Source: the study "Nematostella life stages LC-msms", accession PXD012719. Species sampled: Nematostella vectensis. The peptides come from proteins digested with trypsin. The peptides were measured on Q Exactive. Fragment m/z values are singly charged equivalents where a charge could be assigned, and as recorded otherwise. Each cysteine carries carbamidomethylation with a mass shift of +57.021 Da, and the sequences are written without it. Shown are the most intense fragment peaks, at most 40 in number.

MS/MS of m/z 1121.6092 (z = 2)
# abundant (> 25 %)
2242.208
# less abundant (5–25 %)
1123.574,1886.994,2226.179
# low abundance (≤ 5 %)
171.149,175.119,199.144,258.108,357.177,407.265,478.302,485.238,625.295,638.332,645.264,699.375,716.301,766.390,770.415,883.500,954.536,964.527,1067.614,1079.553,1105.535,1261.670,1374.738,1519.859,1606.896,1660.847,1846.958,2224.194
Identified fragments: 175.119 y1; 964.527 b9-NH3; 1261.670 y12; 1374.738 y13; 1886.994 y18; 2242.208 parent
Top candidate: LLEANNGRLPFASAQIGPAFR
Match probability: 60%
Alternative assignments: another sequence or form (confidence 40%)
Measured neutral mass: 2241.204 Da